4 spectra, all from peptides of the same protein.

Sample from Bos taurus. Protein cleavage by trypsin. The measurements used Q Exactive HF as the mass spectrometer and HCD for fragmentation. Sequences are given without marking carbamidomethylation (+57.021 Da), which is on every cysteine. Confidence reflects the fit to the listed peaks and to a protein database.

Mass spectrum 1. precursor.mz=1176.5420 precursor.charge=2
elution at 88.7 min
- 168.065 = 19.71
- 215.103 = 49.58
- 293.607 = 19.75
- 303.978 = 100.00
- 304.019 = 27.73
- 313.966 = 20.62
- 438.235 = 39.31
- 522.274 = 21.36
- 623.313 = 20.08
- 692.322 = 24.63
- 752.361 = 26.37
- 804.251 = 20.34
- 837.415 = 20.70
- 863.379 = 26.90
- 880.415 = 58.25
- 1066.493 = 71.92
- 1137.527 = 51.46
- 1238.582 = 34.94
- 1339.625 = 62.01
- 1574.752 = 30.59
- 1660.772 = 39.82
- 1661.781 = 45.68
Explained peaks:
m/z 438.24: y(3)
m/z 623.31: y(5)
m/z 752.36: y(6)
m/z 880.42: y(7)
m/z 1066.49: y(8)
m/z 1137.53: y(9)
m/z 1238.58: y(10)
m/z 1339.63: y(11)
m/z 1660.77: y(14)
m/z 215.10: b(2)
m/z 692.32: b(7)
m/z 863.38: y(7)-NH3
m/z 1661.78: y(14) M+1
Possible sequences:
#1 DVLGSGYSSFTTAWQENAYQK: very high

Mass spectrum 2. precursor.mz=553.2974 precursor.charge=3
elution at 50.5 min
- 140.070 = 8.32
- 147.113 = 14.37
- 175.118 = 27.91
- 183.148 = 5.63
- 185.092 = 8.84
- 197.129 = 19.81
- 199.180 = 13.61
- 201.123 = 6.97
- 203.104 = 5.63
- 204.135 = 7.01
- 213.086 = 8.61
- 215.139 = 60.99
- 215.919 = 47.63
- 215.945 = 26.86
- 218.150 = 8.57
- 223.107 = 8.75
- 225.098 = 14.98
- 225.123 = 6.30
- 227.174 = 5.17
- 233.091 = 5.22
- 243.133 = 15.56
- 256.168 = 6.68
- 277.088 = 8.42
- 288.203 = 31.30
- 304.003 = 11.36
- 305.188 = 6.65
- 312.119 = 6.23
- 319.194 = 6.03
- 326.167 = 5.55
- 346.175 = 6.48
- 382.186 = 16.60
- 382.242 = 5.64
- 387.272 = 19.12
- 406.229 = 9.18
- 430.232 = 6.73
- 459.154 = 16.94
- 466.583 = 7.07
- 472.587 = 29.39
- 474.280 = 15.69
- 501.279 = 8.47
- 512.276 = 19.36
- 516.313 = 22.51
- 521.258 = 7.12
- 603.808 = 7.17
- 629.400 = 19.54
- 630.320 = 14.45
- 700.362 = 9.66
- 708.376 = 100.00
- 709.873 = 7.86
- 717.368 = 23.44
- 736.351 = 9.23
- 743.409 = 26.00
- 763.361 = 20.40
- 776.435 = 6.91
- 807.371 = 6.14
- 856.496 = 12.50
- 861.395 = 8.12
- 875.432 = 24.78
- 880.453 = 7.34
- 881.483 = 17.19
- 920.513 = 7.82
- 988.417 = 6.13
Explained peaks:
m/z 147.11: y(1)
m/z 218.15: y(2)
m/z 319.19: y(3)
m/z 406.23: y(4)
m/z 521.26: y(5)
m/z 736.35: y(7)
m/z 807.37: y(8)
m/z 708.38: y(13) 2+
m/z 472.59: y(13) 3+
m/z 243.13: b(2)
m/z 305.19: b(5) 2+
m/z 201.12: y(2)-NH3
m/z 225.12: b(2)-H2O
m/z 215.14: a(2)
Possible sequences:
#1 EIPIRLEASQDSTAK: very high

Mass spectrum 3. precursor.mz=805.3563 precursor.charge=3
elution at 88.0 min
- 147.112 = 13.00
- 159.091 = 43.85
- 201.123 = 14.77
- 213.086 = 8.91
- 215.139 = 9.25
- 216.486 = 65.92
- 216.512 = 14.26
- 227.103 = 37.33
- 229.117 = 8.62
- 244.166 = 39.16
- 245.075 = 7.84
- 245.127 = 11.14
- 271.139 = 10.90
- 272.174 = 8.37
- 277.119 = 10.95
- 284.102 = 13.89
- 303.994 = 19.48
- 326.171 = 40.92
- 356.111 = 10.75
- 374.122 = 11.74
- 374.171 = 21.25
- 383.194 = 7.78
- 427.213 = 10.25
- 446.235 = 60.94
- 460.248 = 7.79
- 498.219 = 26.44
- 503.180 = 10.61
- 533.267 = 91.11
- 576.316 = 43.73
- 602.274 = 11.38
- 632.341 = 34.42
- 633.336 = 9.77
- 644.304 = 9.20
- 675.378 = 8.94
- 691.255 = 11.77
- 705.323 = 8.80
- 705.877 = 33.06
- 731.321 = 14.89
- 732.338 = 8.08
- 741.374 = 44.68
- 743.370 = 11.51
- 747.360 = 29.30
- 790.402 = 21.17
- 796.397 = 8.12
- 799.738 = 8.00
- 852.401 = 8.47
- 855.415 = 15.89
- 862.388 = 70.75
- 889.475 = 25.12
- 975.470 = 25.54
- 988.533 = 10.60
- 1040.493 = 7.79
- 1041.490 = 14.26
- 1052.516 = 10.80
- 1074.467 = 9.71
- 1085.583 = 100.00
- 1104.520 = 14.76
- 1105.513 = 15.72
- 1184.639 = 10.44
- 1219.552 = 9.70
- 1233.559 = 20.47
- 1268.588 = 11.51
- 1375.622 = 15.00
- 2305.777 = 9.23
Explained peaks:
m/z 446.24: y(4)
m/z 533.27: y(5)
m/z 632.34: y(6)
m/z 747.36: y(7)
m/z 862.39: y(8)
m/z 975.47: y(9)
m/z 1104.52: y(10)
m/z 1233.56: y(11)
m/z 245.08: b(2)
m/z 374.12: b(3)
m/z 245.13: y(2)-NH3
m/z 356.11: b(3)-H2O
m/z 503.18: b(4)-H2O
m/z 691.26: b(6)-H2O
m/z 374.17: int. PFE
m/z 731.32: int. PFEVEE
Possible sequences:
#1 EDEFSTPFEVEEIDDVSPSSR: very high

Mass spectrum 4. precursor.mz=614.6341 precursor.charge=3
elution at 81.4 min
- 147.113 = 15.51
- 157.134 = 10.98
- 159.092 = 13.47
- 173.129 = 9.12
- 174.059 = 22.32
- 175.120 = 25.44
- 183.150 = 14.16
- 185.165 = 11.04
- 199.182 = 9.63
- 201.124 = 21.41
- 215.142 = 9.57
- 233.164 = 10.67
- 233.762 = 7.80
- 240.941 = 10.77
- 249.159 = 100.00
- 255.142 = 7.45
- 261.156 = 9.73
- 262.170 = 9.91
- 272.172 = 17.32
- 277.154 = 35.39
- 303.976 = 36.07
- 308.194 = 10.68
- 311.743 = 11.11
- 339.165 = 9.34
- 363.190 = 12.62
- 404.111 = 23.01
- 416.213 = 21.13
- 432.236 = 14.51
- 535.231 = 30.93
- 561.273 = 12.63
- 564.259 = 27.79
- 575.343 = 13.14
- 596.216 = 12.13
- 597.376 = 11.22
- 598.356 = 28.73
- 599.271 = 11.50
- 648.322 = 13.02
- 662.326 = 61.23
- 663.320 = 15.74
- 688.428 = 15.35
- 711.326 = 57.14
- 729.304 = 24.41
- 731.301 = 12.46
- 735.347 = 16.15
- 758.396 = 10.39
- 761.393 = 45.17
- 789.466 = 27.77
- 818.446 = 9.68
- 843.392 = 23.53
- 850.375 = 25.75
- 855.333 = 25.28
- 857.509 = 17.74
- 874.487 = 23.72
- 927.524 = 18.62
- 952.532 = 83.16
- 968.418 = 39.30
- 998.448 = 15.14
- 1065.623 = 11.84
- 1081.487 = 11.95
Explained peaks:
m/z 175.12: y(1)
m/z 432.24: y(3)
m/z 561.27: y(4)
m/z 662.33: y(5)
m/z 761.39: y(6)
m/z 874.49: y(7)
m/z 855.33: b(7)
m/z 968.42: b(8)
m/z 215.14: a(2)
m/z 159.09: W immonium
Possible sequences:
#1 ELHEDCALLVTEAWR: very high
Likely co-fragmented peptide: YLYTLVITDK, charge 2, m/z 614.85; its peaks: y(1) 147.11, b(2) 277.15, y(3) 363.19, y(5) 575.34, y(6) 688.43, y(8) 952.53, y(9) 1065.62

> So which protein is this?
Synemin (SYNM, E1BIS6).